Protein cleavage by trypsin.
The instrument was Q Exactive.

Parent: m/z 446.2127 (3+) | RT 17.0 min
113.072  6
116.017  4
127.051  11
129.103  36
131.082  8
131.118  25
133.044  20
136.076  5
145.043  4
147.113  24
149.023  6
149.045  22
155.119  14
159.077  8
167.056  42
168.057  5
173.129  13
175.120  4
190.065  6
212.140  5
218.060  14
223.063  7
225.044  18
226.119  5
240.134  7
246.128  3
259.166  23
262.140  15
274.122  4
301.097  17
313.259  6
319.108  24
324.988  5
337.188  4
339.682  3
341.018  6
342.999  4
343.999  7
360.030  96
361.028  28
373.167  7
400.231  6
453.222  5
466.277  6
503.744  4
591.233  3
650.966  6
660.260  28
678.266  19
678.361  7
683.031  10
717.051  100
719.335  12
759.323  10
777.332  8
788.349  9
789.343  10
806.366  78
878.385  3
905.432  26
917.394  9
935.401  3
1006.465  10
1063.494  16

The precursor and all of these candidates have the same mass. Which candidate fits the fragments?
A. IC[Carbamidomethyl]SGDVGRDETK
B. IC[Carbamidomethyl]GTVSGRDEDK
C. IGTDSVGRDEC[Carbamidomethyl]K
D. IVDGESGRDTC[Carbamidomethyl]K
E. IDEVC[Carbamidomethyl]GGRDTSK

(B)

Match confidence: 0.99
Matched peaks:
- 147.113: y1
- 262.140: y2
- 719.335: y6
- 806.366: y7
- 905.432: y8
- 453.222: y8++
- 503.744: y9++
- 1063.494: y10
- 274.122: b2
- 129.103: y1-H2O
- 373.167: y3-H2O
- 788.349: y7-H2O
- 789.343: y7-NH3
- 246.128: a2
- 301.097: internal C[Carbamidomethyl]GT-H2O
- 319.108: internal C[Carbamidomethyl]GT
- 400.231: internal VSGR
- 133.044: immonium C(cam)